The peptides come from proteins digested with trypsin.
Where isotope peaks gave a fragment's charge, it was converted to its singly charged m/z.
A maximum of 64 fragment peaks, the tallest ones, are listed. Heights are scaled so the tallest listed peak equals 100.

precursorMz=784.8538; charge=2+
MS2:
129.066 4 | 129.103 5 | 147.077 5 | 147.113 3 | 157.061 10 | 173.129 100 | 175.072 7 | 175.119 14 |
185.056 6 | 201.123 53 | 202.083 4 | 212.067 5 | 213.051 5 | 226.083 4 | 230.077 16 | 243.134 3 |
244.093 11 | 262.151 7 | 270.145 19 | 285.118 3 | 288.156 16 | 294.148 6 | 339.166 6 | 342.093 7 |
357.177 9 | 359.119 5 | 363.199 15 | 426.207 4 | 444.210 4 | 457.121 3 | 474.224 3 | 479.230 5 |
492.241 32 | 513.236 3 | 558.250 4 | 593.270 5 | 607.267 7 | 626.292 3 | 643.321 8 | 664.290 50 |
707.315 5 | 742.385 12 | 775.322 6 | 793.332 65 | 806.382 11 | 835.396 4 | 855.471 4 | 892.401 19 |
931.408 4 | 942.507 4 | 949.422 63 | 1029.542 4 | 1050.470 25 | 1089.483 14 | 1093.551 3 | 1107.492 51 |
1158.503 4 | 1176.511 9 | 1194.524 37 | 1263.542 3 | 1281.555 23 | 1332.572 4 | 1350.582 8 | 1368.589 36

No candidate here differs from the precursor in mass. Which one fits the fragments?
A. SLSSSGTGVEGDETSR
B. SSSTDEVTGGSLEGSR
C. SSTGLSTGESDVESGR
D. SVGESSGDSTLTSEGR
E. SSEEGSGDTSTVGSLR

A, which is SLSSSGTGVEGDETSR. The matched b and y ions number 16 for A, 3 for B, 2 for C, 1 for D and 2 for E.

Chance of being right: 99%
Labelled peaks: 173.13 is a2, 793.33 is y7, 949.42 is y9, 201.12 is b2, 1107.49 is y11, 664.29 is y6, 1194.52 is y12, 1368.59 is y14, 492.24 is y4, 1050.47 is y10, 1281.56 is y13, 892.40 is y8, 270.15 is b3-18, 288.16 is b3, 363.20 is y3, 1089.48 is y11-18, 175.12 is y1, 157.06 is SS-18 internal, 1176.51 is y12-18, 357.18 is b4-18, 1350.58 is y14-18, 607.27 is y5, 262.15 is y2, 175.07 is SS internal, 775.32 is y7-18, 147.08 is SS-28 internal, 444.21 is b5-18, 931.41 is y9-18, 1263.54 is y13-18